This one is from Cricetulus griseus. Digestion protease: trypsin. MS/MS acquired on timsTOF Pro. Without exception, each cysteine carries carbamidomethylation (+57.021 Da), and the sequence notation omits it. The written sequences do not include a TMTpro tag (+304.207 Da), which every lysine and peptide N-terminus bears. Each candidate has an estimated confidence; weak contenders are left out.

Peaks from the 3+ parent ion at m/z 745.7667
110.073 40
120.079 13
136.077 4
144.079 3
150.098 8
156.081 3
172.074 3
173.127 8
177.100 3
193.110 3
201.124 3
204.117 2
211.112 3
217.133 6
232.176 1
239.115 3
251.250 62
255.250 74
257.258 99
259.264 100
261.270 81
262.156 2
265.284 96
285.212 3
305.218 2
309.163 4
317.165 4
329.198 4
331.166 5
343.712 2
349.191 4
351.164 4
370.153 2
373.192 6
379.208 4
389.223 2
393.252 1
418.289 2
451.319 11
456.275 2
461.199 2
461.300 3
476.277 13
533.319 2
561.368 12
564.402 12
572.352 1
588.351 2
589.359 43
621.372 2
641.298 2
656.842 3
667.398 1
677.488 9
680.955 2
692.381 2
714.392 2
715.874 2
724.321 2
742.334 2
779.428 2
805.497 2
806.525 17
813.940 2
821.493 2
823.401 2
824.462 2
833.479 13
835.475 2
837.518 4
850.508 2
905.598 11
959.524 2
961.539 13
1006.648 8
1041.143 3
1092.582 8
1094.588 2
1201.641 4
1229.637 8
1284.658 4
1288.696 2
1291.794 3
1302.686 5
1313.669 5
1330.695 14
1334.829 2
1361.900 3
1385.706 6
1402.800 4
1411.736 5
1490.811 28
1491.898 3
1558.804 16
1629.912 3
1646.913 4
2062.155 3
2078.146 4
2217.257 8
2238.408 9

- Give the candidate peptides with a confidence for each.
  1. NGIPFQMHTVEIIK - 99%

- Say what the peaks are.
  110.073 -> H immonium | 120.079 -> F immonium | 370.153 -> int(MHT) | 451.319 -> y1 | 476.277 -> b2 | 561.368 -> a3 | 564.402 -> y2 | 572.352 -> y7++ | 589.359 -> b3 | 656.842 -> b9-H2O++ | 677.488 -> y3 | 742.334 -> int(PFQMHT) | 806.525 -> y4 | 833.479 -> b5 | 905.598 -> y5 | 961.539 -> b6 | 1006.648 -> y6 | 1092.582 -> b7 | 1201.641 -> a8 | 1229.637 -> b8 | 1302.686 -> a9 | 1313.669 -> b9-NH3 | 1330.695 -> b9 | 1402.800 -> y9 | 1411.736 -> b10-H2O | 1558.804 -> b11 | 1629.912 -> y11-NH3 | 1646.913 -> y11

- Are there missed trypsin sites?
  None present.

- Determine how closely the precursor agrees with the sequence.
  That is an error of +1.8 ppm, since the calculated m/z is 745.7654.

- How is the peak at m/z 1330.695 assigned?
  Peak m/z 1330.695 -> b9: the first 9 residues (NGIPFQMHT), charge 1+.

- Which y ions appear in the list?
  y1, y2, y3, y4, y5, y6, y7, y9 and y11.